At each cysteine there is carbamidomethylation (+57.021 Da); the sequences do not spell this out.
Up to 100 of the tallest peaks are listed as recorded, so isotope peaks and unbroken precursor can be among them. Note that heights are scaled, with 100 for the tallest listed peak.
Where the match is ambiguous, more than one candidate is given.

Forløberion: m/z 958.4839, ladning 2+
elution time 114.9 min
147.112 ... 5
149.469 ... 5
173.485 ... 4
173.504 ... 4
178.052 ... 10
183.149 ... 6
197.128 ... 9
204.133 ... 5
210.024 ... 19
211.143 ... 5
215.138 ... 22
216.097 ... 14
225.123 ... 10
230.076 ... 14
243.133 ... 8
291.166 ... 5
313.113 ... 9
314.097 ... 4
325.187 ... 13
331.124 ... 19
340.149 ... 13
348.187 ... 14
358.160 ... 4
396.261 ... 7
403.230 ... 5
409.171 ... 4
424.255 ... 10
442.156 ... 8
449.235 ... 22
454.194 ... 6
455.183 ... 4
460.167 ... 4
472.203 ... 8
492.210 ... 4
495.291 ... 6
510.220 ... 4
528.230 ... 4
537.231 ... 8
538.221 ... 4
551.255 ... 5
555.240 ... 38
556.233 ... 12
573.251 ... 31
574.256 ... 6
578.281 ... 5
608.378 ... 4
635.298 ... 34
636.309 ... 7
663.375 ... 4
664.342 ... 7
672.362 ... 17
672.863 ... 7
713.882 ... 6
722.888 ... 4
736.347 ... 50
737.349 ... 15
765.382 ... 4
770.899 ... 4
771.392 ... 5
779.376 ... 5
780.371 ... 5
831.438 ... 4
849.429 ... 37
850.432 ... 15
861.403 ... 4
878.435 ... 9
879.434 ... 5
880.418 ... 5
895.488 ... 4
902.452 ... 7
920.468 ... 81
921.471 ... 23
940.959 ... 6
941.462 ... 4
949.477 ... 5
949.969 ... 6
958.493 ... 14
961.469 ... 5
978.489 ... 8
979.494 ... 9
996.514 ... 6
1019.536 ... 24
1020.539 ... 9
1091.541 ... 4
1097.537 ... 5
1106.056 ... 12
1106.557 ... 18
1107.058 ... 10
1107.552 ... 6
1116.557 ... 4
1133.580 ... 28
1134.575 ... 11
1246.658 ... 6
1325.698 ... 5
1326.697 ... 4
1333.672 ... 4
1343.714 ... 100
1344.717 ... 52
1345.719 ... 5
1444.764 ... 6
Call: EIDNTPLNVALTGETGSGK
Assignment confidence: 99%
Not ruled out: none
PTMs: none | Monoisotopic mass: 1914.9535 Da | Mass error: -0.1 ppm | Cleavages seen: 17 of 18 | Observed mass: 1914.953 Da | Residues whose order the peaks leave open: E1-I2
Labelled peaks: 1343.714 [y14], 920.468 [y10], 1344.717 [y14 13C], 736.347 [y8], 555.240 [b5-H2O], 849.429 [y9], 635.298 [y7], 573.251 [b5], 1133.580 [y12], 1019.536 [y11], 921.471 [y10 13C], 215.138 [a2], 449.235 [y5], 331.124 [internal DNT], 672.362 [y14++], 737.349 [y8 13C], 850.432 [y9 13C], 230.076 [internal DN], 348.187 [y4], 216.097 [internal NT], 325.187 [internal PLN], 340.149 [b3-H2O], 1134.575 [y12 13C], 225.123 [b2-H2O], 424.255 [internal PLNV], 1020.539 [y11 13C], 979.494 [b9-H2O 13C], 313.113 [internal DNT-H2O], 472.203 [b4], 978.489 [b9-H2O], 243.133 [b2], 672.863 [y14++ 13C], 902.452 [y10-H2O], 949.969 [precursor-NH3++], 454.194 [b4-H2O], 495.291 [internal PLNVA], 713.882 [y15-H2O++], 1444.764 [y15], 183.149 [internal PL-CO], 574.256 [b5 13C], 1246.658 [y13], 291.166 [y3], 1325.698 [y14-H2O], 147.112 [y1], 578.281 [y6], 949.477 [precursor-H2O++], 771.392 [y16-NH3++], 204.133 [y2], 211.143 [internal PL], 1345.719 [y14 13C2], 770.899 [y16-H2O++], 722.888 [y15++], 358.160 [b3], 1116.557 [y12-NH3], 1326.697 [y14-H2O 13C], 608.378 [internal PLNVAL], 765.382 [b7-H2O]

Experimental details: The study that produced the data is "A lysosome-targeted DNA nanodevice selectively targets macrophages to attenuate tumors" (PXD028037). The origin of the sample is Mus musculus. Protein digestion was performed with trypsin. The mass spectrometer used was Orbitrap Fusion Lumos, with HCD as the fragmentation method.